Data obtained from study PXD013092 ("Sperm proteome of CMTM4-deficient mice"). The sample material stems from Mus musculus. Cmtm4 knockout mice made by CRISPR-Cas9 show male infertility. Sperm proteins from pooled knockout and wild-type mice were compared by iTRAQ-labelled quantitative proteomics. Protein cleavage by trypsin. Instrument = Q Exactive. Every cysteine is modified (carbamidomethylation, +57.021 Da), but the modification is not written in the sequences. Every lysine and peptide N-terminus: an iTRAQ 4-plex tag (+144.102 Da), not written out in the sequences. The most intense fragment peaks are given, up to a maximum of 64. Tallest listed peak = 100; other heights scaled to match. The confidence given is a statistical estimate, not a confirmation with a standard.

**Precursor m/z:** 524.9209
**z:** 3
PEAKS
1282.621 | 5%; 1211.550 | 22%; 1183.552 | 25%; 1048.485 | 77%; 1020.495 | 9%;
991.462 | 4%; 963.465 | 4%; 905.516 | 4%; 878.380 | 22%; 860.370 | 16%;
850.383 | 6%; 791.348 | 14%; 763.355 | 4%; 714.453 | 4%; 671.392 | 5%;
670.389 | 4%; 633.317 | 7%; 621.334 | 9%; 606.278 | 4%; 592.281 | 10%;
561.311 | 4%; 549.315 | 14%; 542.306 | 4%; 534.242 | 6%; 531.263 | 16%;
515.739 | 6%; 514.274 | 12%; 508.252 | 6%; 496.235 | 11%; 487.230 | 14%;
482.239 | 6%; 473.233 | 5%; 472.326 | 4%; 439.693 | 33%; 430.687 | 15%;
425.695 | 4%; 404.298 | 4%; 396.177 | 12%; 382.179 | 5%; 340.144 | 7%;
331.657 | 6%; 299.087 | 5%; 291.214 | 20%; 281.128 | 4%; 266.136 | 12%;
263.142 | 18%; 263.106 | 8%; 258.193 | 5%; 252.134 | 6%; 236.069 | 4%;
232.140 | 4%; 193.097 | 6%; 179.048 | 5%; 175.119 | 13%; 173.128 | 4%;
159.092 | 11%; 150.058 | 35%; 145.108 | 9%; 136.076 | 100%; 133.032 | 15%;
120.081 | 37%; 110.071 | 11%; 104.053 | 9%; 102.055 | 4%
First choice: RDDMESLGYVLM
Confidence: secure, 99%
Modified residues: only the fixed ones
Chemical formula: C64[13C]3H109N16[15N]O22S2
Protein: Casein kinase I isoform alpha (Csnk1a1, Q8BK63)
Protein positions: 201-212
Taxon: Mus musculus
Termini: one end was not made by the enzyme
Marked peaks:
136.076 immonium Y
1048.485 b8
150.058 y1
439.693 b6++
1183.552 a9
1211.550 b9
878.380 b6
263.142 y2
531.263 b3
860.370 b6-H2O
430.687 b6-H2O++
487.230 b7-H2O++
791.348 b5
266.136 b3++
396.177 b5++
496.235 b7++
104.053 immonium M
1020.495 a8
145.108 intact tag
515.739 b8-H2O++
331.657 b4++
850.383 a6
102.055 immonium E
991.462 b7
763.355 a5
963.465 a7
606.278 b9++